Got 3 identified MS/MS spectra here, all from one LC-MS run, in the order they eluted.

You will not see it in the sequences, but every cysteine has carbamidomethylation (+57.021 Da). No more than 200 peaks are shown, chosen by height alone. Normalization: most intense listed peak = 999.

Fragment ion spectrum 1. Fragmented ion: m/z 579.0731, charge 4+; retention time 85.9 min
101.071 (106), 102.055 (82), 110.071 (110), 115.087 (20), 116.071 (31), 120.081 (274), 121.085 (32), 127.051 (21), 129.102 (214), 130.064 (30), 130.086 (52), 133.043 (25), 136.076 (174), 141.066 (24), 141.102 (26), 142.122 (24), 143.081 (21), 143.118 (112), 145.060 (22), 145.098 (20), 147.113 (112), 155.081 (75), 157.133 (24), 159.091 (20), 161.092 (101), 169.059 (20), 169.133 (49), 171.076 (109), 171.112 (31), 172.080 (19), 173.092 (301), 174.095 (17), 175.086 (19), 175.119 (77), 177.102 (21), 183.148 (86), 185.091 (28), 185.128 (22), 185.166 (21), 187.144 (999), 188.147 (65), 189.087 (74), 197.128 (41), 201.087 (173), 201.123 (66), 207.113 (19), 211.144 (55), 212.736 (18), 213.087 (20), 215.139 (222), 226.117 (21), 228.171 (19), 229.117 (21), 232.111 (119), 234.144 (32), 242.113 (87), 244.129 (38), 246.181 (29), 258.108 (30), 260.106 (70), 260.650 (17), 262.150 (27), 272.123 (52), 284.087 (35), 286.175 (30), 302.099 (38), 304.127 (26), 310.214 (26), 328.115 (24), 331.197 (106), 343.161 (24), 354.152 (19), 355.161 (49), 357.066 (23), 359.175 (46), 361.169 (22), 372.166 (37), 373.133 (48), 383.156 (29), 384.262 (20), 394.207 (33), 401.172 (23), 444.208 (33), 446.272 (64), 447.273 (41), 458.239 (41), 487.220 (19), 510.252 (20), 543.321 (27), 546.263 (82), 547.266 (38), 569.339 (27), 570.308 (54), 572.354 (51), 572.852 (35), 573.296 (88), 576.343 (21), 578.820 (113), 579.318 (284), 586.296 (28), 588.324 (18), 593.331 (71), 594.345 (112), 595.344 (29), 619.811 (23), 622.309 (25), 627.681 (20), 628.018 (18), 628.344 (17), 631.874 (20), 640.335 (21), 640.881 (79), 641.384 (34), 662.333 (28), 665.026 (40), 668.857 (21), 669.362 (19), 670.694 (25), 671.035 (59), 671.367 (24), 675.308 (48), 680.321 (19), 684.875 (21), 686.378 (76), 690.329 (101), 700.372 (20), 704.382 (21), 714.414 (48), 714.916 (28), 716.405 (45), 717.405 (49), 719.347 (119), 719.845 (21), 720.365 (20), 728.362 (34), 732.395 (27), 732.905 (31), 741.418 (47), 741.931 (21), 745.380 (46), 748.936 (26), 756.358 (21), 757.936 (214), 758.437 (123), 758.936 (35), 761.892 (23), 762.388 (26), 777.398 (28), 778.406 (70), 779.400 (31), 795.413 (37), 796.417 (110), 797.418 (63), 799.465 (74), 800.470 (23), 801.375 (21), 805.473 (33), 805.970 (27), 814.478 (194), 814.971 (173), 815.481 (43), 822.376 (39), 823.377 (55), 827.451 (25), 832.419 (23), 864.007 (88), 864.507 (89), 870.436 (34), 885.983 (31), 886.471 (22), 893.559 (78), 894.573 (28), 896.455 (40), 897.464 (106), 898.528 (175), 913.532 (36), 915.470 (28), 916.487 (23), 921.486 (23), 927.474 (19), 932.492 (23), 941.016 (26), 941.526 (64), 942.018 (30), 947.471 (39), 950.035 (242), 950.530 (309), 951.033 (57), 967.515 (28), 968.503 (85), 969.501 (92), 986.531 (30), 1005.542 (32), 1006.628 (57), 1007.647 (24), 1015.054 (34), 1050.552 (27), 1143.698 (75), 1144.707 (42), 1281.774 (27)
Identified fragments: 187.144 -> a(2), 950.530 -> y(16)++ M+1, 120.081 -> immonium F, 950.035 -> y(16)++, 215.139 -> b(2), 129.102 -> y(1)-H2O, 757.936 -> y(12)++, 814.478 -> y(13)++, 136.076 -> immonium Y, 758.437 -> y(12)++ M+1, 147.113 -> y(1), 110.071 -> immonium H, 864.507 -> y(14)++ M+1, 864.007 -> y(14)++, 102.055 -> immonium E, 640.881 -> y(10)++, 893.559 -> y(7), 1143.698 -> y(9), 188.147 -> a(2) M+1, 941.526 -> y(16)-NH3++, 951.033 -> y(16)++ M+2, 1006.628 -> y(8), 130.086 -> y(1)-NH3, 272.123 -> int GDV, 572.354 -> y(9)++, 714.414 -> y(11)++, 373.133 -> int AEGD, 1144.707 -> y(9) M+1, 197.128 -> b(2)-H2O, 302.099 -> int EGD, 372.166 -> int SFH, 758.936 -> y(12)++ M+2, 284.087 -> int EGD-H2O, 572.852 -> y(9)++ M+1, 641.384 -> y(10)++ M+1, 805.473 -> y(13)-H2O++, 1005.542 -> y(17)-H2O++, 121.085 -> immonium F M+1, 286.175 -> b(3), 258.108 -> int AEG, 246.181 -> y(2), 714.916 -> y(11)++ M+1, 543.321 -> y(13)+++, 805.970 -> y(13)-H2O++ M+1, 941.016 -> y(16)-H2O++, 748.936 -> y(12)-H2O++, 576.343 -> y(14)+++, 631.874 -> y(10)-H2O++, 228.171 -> y(2)-H2O
Interpretation: TLAEGDVLSFHHITYRVKVK
Est. probability: 99%
Close rivals: -
Molecular formula: C106H169N29O29
Monoisotopic mass: 2312.2641 Da
Matched intensity: 41%
Order taken from the database: T1-L2, G5-D6, T14-K18

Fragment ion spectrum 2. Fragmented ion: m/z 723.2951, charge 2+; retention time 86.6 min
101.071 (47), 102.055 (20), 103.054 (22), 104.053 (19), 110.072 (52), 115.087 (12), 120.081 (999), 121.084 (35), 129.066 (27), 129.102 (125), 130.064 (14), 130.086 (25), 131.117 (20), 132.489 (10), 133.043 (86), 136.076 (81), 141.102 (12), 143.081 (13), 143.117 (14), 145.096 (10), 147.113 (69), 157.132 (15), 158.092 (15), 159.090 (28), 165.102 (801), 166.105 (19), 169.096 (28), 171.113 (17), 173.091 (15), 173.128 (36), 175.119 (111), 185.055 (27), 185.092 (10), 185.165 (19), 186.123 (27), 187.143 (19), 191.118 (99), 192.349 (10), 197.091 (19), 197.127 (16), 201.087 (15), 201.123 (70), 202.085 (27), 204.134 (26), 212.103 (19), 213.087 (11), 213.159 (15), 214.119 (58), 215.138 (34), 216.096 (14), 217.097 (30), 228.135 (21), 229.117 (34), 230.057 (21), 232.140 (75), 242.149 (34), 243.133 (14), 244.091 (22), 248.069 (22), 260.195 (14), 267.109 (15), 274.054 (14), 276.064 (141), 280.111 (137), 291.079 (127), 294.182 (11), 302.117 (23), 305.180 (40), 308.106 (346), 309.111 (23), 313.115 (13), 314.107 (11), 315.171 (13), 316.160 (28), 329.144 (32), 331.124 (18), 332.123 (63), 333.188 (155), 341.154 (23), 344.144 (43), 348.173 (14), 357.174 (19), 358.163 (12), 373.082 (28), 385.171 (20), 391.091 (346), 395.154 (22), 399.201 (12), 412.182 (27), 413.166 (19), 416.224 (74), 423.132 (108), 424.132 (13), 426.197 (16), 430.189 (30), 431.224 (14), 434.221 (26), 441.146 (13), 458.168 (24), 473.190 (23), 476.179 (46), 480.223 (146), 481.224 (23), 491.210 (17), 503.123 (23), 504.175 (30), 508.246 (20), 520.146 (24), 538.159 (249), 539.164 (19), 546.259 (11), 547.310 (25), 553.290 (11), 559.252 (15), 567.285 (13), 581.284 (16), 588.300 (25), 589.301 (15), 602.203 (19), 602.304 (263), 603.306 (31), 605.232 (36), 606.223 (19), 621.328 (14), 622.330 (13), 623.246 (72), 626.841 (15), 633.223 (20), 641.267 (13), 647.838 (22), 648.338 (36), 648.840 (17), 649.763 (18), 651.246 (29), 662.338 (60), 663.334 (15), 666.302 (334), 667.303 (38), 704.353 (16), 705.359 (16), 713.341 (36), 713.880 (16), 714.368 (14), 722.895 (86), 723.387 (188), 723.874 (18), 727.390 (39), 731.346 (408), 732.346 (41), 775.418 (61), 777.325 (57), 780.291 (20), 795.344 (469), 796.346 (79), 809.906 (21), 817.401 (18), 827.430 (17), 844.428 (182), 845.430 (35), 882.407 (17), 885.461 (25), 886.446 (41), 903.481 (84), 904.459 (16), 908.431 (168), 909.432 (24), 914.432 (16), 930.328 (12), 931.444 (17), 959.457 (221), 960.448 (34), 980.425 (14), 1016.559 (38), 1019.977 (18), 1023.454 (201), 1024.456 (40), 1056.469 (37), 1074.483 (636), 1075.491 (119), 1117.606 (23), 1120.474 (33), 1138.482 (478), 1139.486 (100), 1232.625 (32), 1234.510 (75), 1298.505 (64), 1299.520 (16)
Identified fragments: 120.081 -> immonium F, 1074.483 -> y(9)-CH4SO, 1138.482 -> y(9), 795.344 -> y(6), 731.346 -> y(6)-CH4SO, 308.106 -> b(2), 391.091 -> int CDD, 666.302 -> y(5), 602.304 -> y(5)-CH4SO, 538.159 -> b(4), 959.457 -> y(8)-CH4SO, 1023.454 -> y(8), 844.428 -> y(7)-CH4SO, 908.431 -> y(7), 333.188 -> y(3), 480.223 -> y(4), 276.064 -> int CD, 280.111 -> a(2), 1075.491 -> y(9)-CH4SO M+1, 175.119 -> y(1), 423.132 -> b(3), 1139.486 -> y(9) M+1, 133.043 -> immonium C(cam), 796.346 -> y(6) M+1, 1234.510 -> y(10)-CH4SO, 232.140 -> y(2), 416.224 -> y(4)-CH4SO, 623.246 -> a(5), 201.123 -> int DI-CO, 1298.505 -> y(10), 344.144 -> int DDI, 732.346 -> y(6)-CH4SO M+1, 1024.456 -> y(8) M+1, 667.303 -> y(5) M+1, 845.430 -> y(7)-CH4SO M+1, 121.084 -> immonium F M+1, 215.138 -> int IE-CO, 229.117 -> int DI, 1120.474 -> y(9)-H2O, 603.306 -> y(5)-CH4SO M+1, 504.175 -> int CDDI, 651.246 -> b(5), 159.090 -> immonium W, 316.160 -> y(3)-NH3, 520.146 -> b(4)-H2O, 909.432 -> y(7) M+1, 309.111 -> b(2) M+1, 473.190 -> int DDIE, 481.224 -> y(4) M+1, 248.069 -> int CD-CO, 780.291 -> b(6), 102.055 -> immonium E, 104.053 -> immonium M, 539.164 -> b(4) M+1, 649.763 -> y(10)++, 1299.520 -> y(10) M+1, 158.092 -> y(1)-NH3, 243.133 -> int IE, 424.132 -> b(3) M+1, 358.163 -> int DIE
Interpretation: FCDDIEWM(ox)TGR
Est. probability: 99%
Close rivals: -
Molecular formula: C61H88N16O21S2
Monoisotopic mass: 1444.5751 Da
Matched intensity: 64%
Order taken from the database: none
Probable co-eluting peptide: VNDTIQIDLETGK/2 at m/z 723.38, with 147.113 -> y(1), 204.134 -> y(2), 214.119 -> b(2), 305.180 -> y(3), 329.144 -> b(3), 434.221 -> y(4), 547.310 -> y(5), 662.338 -> y(6), 775.418 -> y(7), 903.481 -> y(8), 1016.559 -> y(9), 1117.606 -> y(10)

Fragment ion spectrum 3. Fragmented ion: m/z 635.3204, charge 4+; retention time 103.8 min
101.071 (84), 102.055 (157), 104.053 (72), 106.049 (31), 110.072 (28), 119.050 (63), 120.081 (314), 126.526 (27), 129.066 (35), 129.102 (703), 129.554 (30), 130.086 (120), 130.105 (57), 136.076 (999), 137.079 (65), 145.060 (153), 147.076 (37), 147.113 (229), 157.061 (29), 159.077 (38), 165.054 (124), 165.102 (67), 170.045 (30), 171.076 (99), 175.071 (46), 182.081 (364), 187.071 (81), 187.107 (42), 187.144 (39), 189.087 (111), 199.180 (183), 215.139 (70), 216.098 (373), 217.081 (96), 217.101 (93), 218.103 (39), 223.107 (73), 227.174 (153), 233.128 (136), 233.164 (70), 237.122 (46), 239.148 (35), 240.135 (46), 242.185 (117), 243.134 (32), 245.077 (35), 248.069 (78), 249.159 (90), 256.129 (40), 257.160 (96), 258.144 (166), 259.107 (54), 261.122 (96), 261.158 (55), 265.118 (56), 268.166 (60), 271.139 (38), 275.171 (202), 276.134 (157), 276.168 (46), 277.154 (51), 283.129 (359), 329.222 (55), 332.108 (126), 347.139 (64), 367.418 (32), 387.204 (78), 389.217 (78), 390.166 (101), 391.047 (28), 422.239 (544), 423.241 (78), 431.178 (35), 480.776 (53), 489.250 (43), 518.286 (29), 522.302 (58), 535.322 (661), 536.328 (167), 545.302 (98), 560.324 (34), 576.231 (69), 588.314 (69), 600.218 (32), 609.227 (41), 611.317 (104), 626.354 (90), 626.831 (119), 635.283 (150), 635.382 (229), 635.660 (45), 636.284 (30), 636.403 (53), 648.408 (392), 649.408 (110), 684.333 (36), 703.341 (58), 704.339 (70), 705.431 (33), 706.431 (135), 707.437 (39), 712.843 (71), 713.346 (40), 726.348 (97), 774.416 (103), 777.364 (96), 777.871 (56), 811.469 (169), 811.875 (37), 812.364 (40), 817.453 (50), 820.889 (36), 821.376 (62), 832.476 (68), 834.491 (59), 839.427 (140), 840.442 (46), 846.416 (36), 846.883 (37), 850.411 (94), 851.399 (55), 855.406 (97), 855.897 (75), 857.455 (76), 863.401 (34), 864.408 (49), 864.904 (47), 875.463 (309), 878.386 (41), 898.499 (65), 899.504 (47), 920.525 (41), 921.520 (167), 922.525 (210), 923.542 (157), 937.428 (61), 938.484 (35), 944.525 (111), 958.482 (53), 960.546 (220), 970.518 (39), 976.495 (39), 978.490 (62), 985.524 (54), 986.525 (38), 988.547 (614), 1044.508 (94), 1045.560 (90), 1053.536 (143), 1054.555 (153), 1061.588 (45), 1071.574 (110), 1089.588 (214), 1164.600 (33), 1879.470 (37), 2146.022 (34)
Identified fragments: 136.076 -> immonium Y, 129.102 -> y(1)-H2O, 535.322 -> y(4), 422.239 -> y(3), 648.408 -> y(5), 120.081 -> immonium F, 147.113 -> y(1), 275.171 -> y(2), 811.469 -> y(6), 536.328 -> y(4) M+1, 258.144 -> y(2)-NH3, 102.055 -> immonium E, 130.086 -> y(1)-NH3, 242.185 -> b(2), 649.408 -> y(5) M+1, 390.166 -> int PYE, 855.406 -> b(15)-H2O++, 257.160 -> y(2)-H2O, 777.364 -> b(13)++, 850.411 -> b(7), 101.071 -> immonium Q, 389.217 -> int KPY, 423.241 -> y(3) M+1, 855.897 -> b(15)-NH3++, 712.843 -> b(12)++, 704.339 -> b(12)-NH3++, 588.314 -> b(5), 576.231 -> int PYEGE, 898.499 -> y(7), 137.079 -> immonium Y M+1, 347.139 -> int SCV, 978.490 -> b(8), 937.428 -> b(16)-NH3++, 268.166 -> y(4)++, 703.341 -> b(6), 130.105 -> y(1)-H2O M+1, 777.871 -> b(13)++ M+1, 329.222 -> b(3), 985.524 -> y(8), 864.408 -> b(15)++, 899.504 -> y(7) M+1, 864.904 -> b(15)++ M+1, 489.250 -> b(4), 812.364 -> b(14)-NH3++, 713.346 -> b(12)++ M+1, 986.525 -> y(8) M+1, 811.875 -> b(14)-H2O++, 684.333 -> b(11)++, 820.889 -> b(14)++, 560.324 -> a(5), 518.286 -> y(4)-NH3
Interpretation: LKSCVDFKPYEGESSYIIFQK
Est. probability: 99%
Close rivals: -
Molecular formula: C117H176N26O35S
Monoisotopic mass: 2537.2512 Da
Matched intensity: 43%
Order taken from the database: L1-K2, P9-E11
Probable co-eluting peptide: SEDVLDYGPFK/2 at m/z 635.30, with 217.081 -> b(2), 332.108 -> b(3), 431.178 -> b(4), 611.317 -> y(5), 726.348 -> y(6), 839.427 -> y(7)

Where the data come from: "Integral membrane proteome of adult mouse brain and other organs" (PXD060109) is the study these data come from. The sample was taken from Mus musculus. Recorded for this sample: genotype: wild type; material: kidney; extract: integral membrane fraction (carbonate-extracted); time: adult. Proteins were digested with trypsin.